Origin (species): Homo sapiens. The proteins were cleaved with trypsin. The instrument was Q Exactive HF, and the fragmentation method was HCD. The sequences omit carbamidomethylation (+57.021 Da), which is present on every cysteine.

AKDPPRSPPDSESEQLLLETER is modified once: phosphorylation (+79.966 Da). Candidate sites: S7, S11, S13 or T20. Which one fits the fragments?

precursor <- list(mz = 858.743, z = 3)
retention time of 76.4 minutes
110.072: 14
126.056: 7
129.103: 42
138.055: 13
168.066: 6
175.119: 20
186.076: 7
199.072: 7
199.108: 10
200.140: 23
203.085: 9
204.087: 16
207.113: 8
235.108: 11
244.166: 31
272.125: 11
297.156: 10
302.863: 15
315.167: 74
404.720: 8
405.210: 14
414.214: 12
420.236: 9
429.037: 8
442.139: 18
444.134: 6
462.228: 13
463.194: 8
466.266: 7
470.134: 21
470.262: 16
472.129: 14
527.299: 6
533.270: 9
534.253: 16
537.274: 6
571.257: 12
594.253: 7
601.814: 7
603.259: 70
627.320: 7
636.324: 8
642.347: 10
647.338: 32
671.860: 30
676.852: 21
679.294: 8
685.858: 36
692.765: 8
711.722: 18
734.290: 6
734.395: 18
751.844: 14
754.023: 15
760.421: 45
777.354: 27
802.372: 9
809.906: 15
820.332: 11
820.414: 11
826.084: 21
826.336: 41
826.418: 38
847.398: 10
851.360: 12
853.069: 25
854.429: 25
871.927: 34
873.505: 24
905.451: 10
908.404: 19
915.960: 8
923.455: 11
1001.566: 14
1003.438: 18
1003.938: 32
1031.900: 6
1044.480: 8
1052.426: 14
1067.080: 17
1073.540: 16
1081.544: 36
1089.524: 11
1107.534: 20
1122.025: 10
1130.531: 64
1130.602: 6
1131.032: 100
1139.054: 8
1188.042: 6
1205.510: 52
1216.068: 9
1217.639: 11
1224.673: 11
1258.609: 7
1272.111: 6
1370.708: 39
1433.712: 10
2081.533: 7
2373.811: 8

So it is S7: AKDPPRS[+79.9663]PPDSESEQLLLETER. The evidence from b10++ at 571.257, y15++ at 871.927 and y12+ at 1433.712 fits S7 and not S11. Checked against b10++ at 571.257, y15++ at 871.927 and y10+ at 1217.639: S7 fits, no fit for S13. A modification at S7 accounts for y5+ at 647.338, y6+ at 760.421 and y15++ at 871.927, whereas one at T20 does not.

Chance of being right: 0.99
Labelled peaks: 175.12 = y1+, 200.14 = b2+, 297.16 = b3-H2O+, 315.17 = b3+, 405.21 = y3+, 534.25 = y4+, 571.26 = b10++, 647.34 = y5+, 679.29 = b12++, 734.40 = b7-H3PO4+, 754.02 = y19+++, 760.42 = y6+, 802.37 = b15-H3PO4++, 826.08 = precursor-H3PO4+++, 826.42 = precursor-H3PO4+++ iso1, 851.36 = b15++, 853.07 = precursor-NH3+++, 871.93 = y15++, 873.51 = y7+, 1001.57 = y8+, 1081.54 = y19-H3PO4++, 1122.03 = y19-NH3++, 1130.53 = y19++, 1130.60 = y9+, 1131.03 = y19++ iso1, 1139.05 = y20-H3PO4++, 1188.04 = y20++, 1217.64 = y10+, 1433.71 = y12+